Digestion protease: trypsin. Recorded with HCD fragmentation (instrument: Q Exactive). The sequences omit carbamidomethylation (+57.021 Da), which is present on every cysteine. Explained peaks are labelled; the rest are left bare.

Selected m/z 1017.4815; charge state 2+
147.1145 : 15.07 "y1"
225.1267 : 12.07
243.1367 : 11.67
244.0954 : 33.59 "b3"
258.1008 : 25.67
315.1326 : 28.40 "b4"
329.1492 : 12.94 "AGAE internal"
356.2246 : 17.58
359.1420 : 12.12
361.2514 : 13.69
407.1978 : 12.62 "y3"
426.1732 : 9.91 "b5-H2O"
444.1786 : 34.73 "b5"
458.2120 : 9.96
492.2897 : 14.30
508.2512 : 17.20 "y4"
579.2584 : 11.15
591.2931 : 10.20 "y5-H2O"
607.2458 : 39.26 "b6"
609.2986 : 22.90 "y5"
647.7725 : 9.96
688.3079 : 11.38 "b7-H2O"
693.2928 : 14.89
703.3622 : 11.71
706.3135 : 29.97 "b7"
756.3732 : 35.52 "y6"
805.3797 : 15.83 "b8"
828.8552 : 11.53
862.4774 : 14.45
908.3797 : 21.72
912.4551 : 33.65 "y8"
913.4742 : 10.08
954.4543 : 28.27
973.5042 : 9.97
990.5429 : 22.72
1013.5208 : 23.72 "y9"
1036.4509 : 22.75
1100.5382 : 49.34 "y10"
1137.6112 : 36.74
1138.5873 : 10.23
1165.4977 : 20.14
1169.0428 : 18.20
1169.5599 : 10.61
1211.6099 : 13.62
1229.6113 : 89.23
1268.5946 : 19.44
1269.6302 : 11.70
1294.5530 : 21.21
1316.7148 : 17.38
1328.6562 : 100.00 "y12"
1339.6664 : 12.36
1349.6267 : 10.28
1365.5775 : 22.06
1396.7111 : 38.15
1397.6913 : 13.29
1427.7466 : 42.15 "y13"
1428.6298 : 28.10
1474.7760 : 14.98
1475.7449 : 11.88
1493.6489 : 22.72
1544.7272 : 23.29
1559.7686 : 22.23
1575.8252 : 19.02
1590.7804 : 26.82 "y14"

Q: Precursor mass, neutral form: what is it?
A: 2032.948 Da; that is (m/z − 1.00728) times 2.

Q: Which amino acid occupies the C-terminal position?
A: Lysine, K.

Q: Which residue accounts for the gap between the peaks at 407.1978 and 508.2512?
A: Gap 101.0534: threonine (T), residue mass 101.0477.

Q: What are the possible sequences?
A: DAGAEYVVESTGVFTTMEK (probable, 90%)

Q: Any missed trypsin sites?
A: No missed sites.